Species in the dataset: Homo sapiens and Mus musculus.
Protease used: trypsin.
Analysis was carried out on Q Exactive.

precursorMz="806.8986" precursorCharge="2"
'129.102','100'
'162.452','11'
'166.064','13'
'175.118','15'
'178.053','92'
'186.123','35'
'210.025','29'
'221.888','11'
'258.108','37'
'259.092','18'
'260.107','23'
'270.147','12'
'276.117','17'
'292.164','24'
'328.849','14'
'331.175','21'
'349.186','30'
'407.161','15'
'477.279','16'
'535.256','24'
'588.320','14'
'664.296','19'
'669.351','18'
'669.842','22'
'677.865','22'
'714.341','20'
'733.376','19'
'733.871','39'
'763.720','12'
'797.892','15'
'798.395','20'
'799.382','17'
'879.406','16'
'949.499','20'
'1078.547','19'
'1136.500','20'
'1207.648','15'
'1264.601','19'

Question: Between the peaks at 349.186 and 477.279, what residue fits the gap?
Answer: Here the gap is 128.093, a match for lysine (K) with its residue mass of 128.095.

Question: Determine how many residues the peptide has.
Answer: Residues: 13.

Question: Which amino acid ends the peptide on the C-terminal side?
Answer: Glutamate (E).

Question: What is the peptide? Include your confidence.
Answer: GKYKEETIEKMQE 99%

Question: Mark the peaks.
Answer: 258.108 [y2-H2O], 186.123 [b2], 349.186 [b3], 292.164 [internal-KY], 535.256 [y4], 260.107 [internal-MQ], 331.175 [b3-H2O], 949.499 [b8], 798.395 [precursor-NH3++], 714.341 [y11++], 1136.500 [y9], 664.296 [y5], 733.376 [b12++], 1078.547 [b9], 1264.601 [y10], 669.351 [b11++], 259.092 [y2-NH3], 276.117 [y2], 477.279 [b4], 797.892 [precursor-H2O++], 407.161 [y3], 588.320 [b5-H2O]